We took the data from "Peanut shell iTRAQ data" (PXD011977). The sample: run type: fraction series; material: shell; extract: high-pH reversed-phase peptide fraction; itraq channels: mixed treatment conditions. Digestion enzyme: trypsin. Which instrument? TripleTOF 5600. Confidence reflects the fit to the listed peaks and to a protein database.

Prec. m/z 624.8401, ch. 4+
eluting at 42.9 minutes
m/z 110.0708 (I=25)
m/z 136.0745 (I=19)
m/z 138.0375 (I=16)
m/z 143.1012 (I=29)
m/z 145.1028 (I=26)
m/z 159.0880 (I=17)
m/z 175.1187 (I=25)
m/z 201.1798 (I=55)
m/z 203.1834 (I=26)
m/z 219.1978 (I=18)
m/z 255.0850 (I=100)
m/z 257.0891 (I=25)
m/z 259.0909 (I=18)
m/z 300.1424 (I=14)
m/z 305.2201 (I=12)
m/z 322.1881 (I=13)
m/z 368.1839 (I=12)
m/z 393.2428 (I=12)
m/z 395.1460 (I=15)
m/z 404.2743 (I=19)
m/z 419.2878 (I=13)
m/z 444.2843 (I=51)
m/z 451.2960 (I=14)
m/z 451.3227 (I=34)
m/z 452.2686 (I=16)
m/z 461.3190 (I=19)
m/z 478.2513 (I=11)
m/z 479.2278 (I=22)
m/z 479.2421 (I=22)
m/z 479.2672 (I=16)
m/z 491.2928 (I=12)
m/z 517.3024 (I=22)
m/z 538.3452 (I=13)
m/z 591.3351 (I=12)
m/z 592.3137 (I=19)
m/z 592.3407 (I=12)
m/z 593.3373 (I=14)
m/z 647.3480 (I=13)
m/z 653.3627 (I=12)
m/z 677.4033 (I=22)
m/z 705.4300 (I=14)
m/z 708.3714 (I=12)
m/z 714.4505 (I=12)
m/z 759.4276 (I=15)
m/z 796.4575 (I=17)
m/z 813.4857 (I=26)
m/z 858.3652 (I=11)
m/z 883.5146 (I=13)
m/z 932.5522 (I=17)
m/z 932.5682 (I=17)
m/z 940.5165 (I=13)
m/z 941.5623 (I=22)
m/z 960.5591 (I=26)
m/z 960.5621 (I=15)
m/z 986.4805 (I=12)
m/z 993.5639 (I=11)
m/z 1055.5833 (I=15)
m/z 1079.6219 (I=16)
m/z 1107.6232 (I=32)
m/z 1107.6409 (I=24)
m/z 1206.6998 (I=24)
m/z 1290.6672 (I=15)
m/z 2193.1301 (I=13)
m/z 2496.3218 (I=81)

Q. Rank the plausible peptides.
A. [iTRAQ8plex]-RPPSAFFVFMEEFRK[iTRAQ8plex] (prob. 99%)

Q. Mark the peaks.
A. 451.32 = y1+ | 1107.62 = b7+ | 960.56 = b6+ | 813.49 = b5+ | 1206.70 = b8+ | 461.32 = b1+ | 932.57 = a6+ | 796.46 = b5-NH3+ | 1290.67 = y7+ | 883.51 = y4+

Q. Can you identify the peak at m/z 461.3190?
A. The ion b1+ gives the peak at m/z 461.3190; it corresponds to the first residue (R), charge 1+.

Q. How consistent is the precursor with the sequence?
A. Calc. m/z 624.8475, error -11.8 ppm.

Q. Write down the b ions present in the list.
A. b1, b5, b6, b7 and b8.